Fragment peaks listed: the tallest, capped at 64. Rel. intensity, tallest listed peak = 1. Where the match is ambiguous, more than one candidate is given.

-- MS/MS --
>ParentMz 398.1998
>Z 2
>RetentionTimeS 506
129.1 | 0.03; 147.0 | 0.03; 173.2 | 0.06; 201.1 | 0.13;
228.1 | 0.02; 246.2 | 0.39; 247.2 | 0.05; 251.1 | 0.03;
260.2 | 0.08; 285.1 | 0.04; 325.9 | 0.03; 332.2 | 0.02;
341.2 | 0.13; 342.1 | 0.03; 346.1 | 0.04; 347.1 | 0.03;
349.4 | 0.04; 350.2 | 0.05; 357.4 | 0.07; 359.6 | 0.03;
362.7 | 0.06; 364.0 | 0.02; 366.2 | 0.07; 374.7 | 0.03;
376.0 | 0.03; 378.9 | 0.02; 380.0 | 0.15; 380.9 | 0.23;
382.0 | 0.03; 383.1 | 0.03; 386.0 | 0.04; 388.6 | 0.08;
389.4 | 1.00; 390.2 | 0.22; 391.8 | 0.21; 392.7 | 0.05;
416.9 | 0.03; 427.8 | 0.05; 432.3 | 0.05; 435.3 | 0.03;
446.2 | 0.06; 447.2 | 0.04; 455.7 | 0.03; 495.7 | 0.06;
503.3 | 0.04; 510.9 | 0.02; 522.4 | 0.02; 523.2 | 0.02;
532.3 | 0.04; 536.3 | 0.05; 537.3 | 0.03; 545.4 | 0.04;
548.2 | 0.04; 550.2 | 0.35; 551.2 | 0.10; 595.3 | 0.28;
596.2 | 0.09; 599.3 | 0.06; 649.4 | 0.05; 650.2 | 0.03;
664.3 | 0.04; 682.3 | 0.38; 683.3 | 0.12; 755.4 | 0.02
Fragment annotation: 389.4 precursor-H2O++ | 246.2 y2 | 682.3 y6 | 550.2 b5 | 595.3 y5 | 201.1 b2 | 683.3 y6 iso1 | 551.2 b5 iso1 | 596.2 y5 iso1 | 173.2 a2 | 432.3 y4 | 649.4 b6 | 664.3 y6-H2O | 532.3 b5-H2O | 346.1 b3-H2O | 129.1 y1-H2O | 147.0 y1 | 435.3 b4 | 650.2 b6 iso1 | 228.1 y2-H2O
Candidate sequences:
#1 ISM[Dioxidation]ADVK, probability 90%
PTMs: dioxidation on M3 | Formula: C32H58N8O13S | Theoretical neutral mass: 794.3844 Da | Share of listed intensity explained: 56% | Bonds covered: 6 of 6 | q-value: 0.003 | Protein: Scaffold protein ILK (ILK, Q13418) | Organism: Homo sapiens | Precursor neutral mass: 794.385 Da

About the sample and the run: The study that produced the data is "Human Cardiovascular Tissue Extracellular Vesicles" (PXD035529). The sample: organism: Homo sapiens; material: carotid artery tissue extracellular vesicles. The peptides result from digestion with trypsin. The peptide ions were fragmented by CID; the mass spectrometer was Orbitrap Fusion Lumos. Fragment tolerance: 0.5 m/z.